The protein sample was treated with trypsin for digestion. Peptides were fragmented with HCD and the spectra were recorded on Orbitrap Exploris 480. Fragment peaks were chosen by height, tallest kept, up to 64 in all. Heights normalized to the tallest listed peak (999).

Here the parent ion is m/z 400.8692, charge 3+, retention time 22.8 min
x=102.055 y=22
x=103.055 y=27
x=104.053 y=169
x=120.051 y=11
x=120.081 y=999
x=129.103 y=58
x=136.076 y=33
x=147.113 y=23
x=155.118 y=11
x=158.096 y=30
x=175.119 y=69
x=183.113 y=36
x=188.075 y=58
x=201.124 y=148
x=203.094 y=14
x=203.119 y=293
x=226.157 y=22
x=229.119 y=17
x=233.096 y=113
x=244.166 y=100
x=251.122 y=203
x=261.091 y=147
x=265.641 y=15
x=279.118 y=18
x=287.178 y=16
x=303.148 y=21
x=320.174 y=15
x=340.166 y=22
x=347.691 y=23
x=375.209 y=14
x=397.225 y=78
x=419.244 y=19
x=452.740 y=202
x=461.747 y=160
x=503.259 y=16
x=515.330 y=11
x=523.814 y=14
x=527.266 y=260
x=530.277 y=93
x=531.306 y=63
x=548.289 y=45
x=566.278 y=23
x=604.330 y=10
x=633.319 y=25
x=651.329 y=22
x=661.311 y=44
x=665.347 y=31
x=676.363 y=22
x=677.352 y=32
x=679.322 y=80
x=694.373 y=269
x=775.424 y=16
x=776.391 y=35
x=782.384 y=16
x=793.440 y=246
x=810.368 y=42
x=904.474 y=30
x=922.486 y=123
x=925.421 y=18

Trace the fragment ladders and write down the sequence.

Precursor: m/z 400.8692; charge: 3+; neutral mass: 1199.586 Da.

Take water plus a proton (19.018) as the start and read the y series from the C-terminus:
y1 147.113: +128.095 = K
y2 244.166: +97.053 = P
y3 375.209: +131.043 = M
y4 531.306: +156.097 = R
y5 694.373: +163.067 = Y
y6 793.440: +99.067 = V
y7 922.486: +129.046 = E
What is left from the last y ion to MH+: 278.11 = possibly D + Y, or F + M (order not shown)

Result: <278.11>EVYRMPK, incomplete where a mass is shown.

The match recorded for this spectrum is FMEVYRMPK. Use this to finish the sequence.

FM weighs 278.109, for the gap of 278.11.
The whole peptide comes to 1199.583 Da, against 1199.586 measured.

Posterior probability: 99%
Matched peaks: 120.08 = imm F | 694.37 = y(5) | 527.27 = y(8)++ | 793.44 = y(6) | 251.12 = a(2) | 452.74 = y(7)-H2O++ | 104.05 = imm M | 461.75 = y(7)++ | 201.12 = int(EV-CO) | 261.09 = int(ME) | 922.49 = y(7) | 233.10 = int(ME-CO) | 244.17 = y(2) | 397.23 = y(6)++ | 531.31 = y(4) | 129.10 = y(1)-H2O | 548.29 = int(EVYR) | 136.08 = imm Y | 677.35 = y(5)-NH3 | 904.47 = y(7)-H2O | 347.69 = y(5)++ | 147.11 = y(1) | 226.16 = y(2)-H2O | 102.06 = imm E | 419.24 = int(VYR) | 279.12 = b(2) | 229.12 = int(EV) | 320.17 = int(YR) | 375.21 = y(3)